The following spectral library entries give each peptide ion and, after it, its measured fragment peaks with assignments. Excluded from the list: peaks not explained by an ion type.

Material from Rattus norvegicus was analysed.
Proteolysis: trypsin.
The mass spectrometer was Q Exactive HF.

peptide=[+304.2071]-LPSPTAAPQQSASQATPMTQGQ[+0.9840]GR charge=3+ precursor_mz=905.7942
- m=181.097 i=4 = y(3)++
- m=216.098 i=4 = int QS
- m=226.119 i=20 = int PQ
- m=232.141 i=8 = y(2)
- m=305.215 i=5 = cleaved tag
- m=354.177 i=20 = int PQQ
- m=390.304 i=5 = a(1)
- m=418.205 i=7 = y(4)
- m=418.299 i=49 = b(1)
- m=441.209 i=6 = int PQQS
- m=512.246 i=4 = int PQQSA
- m=525.267 i=4 = int PSPTAA
- m=546.263 i=4 = y(5)
- m=584.373 i=5 = b(3)-H2O
- m=602.384 i=25 = b(3)
- m=647.311 i=9 = y(6)
- m=782.474 i=14 = b(5)-H2O
- m=800.484 i=13 = b(5)
- m=843.527 i=4 = a(6)
- m=853.511 i=15 = b(6)-H2O
- m=858.377 i=5 = y(8)-NH3
- m=871.521 i=34 = b(6)
- m=875.404 i=82 = y(8)
- m=914.564 i=9 = a(7)
- m=942.559 i=100 = b(7)
- m=976.454 i=37 = y(9)
- m=1029.473 i=4 = y(10)-H2O
- m=1047.489 i=30 = y(10)
- m=1158.525 i=4 = y(11)-NH3
- m=1167.670 i=6 = b(9)
- m=1175.548 i=12 = y(11)
- m=1244.563 i=5 = y(12)-H2O
- m=1262.580 i=32 = y(12)
- m=1295.732 i=5 = b(10)
- m=1333.618 i=19 = y(13)
- m=1382.761 i=5 = b(11)
- m=1402.636 i=4 = y(14)-H2O
- m=1420.649 i=21 = y(14)
- m=1531.687 i=5 = y(15)-NH3
- m=1548.708 i=8 = y(15)
- m=1773.819 i=14 = y(17)
Reliability: fairly confident

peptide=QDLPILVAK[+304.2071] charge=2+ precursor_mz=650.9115
- m=183.149 i=51 = int LP-CO
- m=185.165 i=4 = int LV-CO
- m=211.144 i=40 = int LP
- m=213.160 i=2 = int LV
- m=216.098 i=8 = a(2)
- m=226.082 i=16 = b(2)-H2O
- m=227.066 i=11 = b(2)-NH3
- m=227.176 i=2 = int IL
- m=244.093 i=49 = b(2)
- m=305.215 i=7 = cleaved tag
- m=324.228 i=31 = int LPI
- m=326.171 i=3 = int DLP
- m=329.182 i=2 = a(3)
- m=339.166 i=12 = b(3)-H2O
- m=340.149 i=12 = b(3)-NH3
- m=357.177 i=33 = b(3)
- m=423.296 i=6 = int PILV
- m=436.219 i=3 = b(4)-H2O
- m=437.203 i=7 = b(4)-NH3
- m=437.312 i=2 = int LPIL
- m=439.255 i=2 = int DLPI
- m=451.320 i=47 = y(1)
- m=454.230 i=9 = b(4)
- m=472.827 i=3 = y(6)++
- m=504.346 i=2 = y(2)-H2O
- m=522.357 i=100 = y(2)
- m=539.319 i=3 = a(5)
- m=549.304 i=5 = b(5)-H2O
- m=550.287 i=5 = b(5)-NH3
- m=567.314 i=8 = b(5)
- m=621.426 i=73 = y(3)
- m=662.388 i=2 = b(6)-H2O
- m=734.510 i=62 = y(4)
- m=847.593 i=12 = y(5)
- m=944.647 i=40 = y(6)
Reliability: confident